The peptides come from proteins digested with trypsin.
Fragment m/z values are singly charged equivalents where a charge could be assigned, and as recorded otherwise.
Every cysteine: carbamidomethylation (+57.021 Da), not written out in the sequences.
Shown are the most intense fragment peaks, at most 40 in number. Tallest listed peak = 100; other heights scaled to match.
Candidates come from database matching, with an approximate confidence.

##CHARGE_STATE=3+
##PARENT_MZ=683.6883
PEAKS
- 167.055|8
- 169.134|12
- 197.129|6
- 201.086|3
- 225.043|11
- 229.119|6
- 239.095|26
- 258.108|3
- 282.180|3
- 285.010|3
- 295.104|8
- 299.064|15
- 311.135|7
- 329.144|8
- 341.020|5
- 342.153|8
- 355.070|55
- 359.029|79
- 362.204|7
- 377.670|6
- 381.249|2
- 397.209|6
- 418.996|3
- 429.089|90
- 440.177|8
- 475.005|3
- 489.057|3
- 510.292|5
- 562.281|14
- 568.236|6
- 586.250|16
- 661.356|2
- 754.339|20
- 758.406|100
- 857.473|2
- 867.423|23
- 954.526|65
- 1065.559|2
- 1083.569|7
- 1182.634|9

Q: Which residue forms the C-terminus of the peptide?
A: K, that is, lysine.

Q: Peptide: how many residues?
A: It has 20 residues.

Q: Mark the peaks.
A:
362.204	y4
562.281	y6 +AE
661.356	y7 +V
758.406	y8 +P
857.473	y9 +V
954.526	y10 +P
1083.569	y11 +E
1182.634	y12 +V
258.108	b2 +EQ
329.144	b3 +A
586.250	b5 +EQ
754.339	b7 +PA
867.423	b8 +I
1065.559	y11-H2O
311.135	b3-H2O
440.177	b4-H2O
568.236	b5-H2O
169.134	int PV-CO
197.129	int PV
201.086	int AE
229.119	int VE
282.180	int PAI
381.249	int PAIV
397.209	int PVAE
510.292	int PAIVE

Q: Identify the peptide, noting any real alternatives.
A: EQAEQPAIVEPVPVAEAGSK (0.99)

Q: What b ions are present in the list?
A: b2, b3, b5, b7 and b8.

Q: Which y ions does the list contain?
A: y4, y6, y7, y8, y9, y10, y11 and y12.

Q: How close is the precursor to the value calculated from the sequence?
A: That is an error of +0.2 ppm, since the calculated m/z is 683.6881.